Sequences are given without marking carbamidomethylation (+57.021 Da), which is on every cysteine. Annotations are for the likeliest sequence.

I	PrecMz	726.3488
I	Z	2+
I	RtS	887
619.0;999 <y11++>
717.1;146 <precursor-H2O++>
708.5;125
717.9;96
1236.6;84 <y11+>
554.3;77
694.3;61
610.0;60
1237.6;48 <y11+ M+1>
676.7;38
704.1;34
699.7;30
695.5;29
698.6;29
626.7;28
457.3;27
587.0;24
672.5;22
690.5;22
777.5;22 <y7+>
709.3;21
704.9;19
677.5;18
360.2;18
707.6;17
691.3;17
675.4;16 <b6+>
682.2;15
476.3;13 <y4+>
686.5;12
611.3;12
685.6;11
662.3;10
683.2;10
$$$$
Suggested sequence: SQPNTM(+15.99)TSLQNSK (strong, 90%)
Mods: oxidation on M6 | Chemical formula: C57H98N18O24S | Error: +7.5 ppm | Explained intensity: 60% | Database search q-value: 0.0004 | Stretches of unproven order: S1-Q2, P3-M6, T7-L9, Q10-K13

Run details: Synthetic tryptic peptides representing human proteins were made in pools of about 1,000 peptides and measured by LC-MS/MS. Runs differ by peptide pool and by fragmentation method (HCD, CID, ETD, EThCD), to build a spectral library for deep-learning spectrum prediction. Experimental condition: run type: standard; material: synthetic tryptic peptide pool. How were the spectra acquired? On Orbitrap Fusion ETD, using CID. MS2 resolution: low (0.5 m/z tolerance). The peptides are synthetic standards.